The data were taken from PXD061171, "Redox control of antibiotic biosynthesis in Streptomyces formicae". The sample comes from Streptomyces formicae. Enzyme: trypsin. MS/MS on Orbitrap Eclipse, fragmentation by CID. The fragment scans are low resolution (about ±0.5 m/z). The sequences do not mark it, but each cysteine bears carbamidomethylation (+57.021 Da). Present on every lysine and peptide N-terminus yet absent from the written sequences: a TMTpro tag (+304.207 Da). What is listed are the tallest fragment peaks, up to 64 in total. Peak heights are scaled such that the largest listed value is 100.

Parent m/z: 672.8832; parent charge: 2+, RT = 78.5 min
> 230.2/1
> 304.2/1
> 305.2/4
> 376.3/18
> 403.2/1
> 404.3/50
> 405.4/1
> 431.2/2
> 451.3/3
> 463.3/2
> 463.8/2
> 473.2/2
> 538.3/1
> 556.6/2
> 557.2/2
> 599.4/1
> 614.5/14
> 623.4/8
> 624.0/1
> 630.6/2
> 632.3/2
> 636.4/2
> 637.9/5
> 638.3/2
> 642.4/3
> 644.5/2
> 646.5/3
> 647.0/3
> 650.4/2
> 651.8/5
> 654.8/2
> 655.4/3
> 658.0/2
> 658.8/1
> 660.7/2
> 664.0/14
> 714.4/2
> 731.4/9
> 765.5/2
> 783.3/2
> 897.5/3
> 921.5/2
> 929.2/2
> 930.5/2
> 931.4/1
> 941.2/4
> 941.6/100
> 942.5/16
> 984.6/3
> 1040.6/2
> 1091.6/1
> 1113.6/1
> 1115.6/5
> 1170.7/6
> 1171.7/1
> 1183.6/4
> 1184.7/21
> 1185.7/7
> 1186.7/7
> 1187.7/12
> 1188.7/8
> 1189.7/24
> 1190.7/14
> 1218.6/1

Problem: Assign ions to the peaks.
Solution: 376.3 = a1 | 404.3 = b1 | 405.4 = b1+i | 614.5 = b3 | 664.0 = parent-H2O^2 | 714.4 = y6-NH3 | 731.4 = y6 | 897.5 = b5 | 941.6 = y8 | 942.5 = y8+i | 984.6 = b6 | 1170.7 = b8 | 1171.7 = b8+i

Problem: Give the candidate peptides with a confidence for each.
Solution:
1) VPLPWSGER	0.99